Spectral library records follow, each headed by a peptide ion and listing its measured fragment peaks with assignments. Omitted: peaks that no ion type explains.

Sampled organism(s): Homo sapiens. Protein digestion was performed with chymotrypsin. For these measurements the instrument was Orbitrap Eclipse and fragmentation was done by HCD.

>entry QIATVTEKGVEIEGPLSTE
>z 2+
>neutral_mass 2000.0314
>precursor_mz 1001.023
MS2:
- 127.086: 14 = internal GP-CO
- 148.060: 16 = y1
- 155.082: 14 = internal GP
- 161.091: 15 = internal ST-CO
- 183.149: 32 = internal PL-CO
- 189.087: 15 = internal ST
- 201.123: 14 = internal TV
- 211.143: 14 = internal PL
- 214.155: 100 = a2
- 225.123: 16 = b2-NH3
- 242.150: 58 = b2
- 249.107: 15 = y2
- 268.166: 16 = internal GPL
- 280.166: 17 = internal PLS-H2O
- 295.177: 14 = b3-H2O
- 296.158: 15 = b3-NH3
- 298.175: 13 = internal PLS
- 313.187: 29 = b3
- 318.131: 18 = y3-H2O
- 355.198: 18 = internal GPLS
- 396.226: 30 = b4-H2O
- 397.209: 24 = b4-NH3
- 414.234: 14 = b4
- 495.295: 21 = b5-H2O
- 546.281: 44 = y5
- 603.301: 39 = y6
- 725.392: 18 = b7-H2O
- 1009.569: 19 = b10-H2O
- 1027.585: 24 = b10
- 1139.601: 21 = b11-NH3
- 1156.619: 16 = b11
- 1381.721: 26 = b13-NH3
- 1438.761: 25 = b14-NH3
- 1488.737: 19 = y14
P(correct): 0.99